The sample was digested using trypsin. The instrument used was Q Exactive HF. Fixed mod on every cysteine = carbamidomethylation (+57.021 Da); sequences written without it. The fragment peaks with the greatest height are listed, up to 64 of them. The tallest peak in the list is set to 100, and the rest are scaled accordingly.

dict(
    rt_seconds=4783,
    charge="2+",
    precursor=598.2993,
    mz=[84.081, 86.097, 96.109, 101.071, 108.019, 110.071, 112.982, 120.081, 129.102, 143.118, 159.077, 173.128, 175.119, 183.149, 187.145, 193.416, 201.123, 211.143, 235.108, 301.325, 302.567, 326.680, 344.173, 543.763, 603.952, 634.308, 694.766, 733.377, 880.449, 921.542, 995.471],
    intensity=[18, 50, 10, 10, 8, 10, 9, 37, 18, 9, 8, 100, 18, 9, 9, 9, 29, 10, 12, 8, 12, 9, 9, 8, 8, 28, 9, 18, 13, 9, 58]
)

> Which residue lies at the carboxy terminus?
The residue is arginine (R).

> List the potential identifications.
TVDFVSWWR
Confidence: 0.99

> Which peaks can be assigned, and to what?
y(1) at 175.119, y(4) at 634.308, y(5) at 733.377, y(6) at 880.449, y(7) at 995.471, b(2) at 201.123, y(2)-17 at 344.173, a(2) at 173.128, F immonium at 120.081

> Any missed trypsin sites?
No missed cleavages.

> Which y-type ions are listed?
y1, y4, y5, y6 and y7.

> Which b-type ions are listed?
b2.

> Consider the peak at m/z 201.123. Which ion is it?
Peak at m/z 201.123, assigned b(2): the first 2 residues (TV), charge 1+.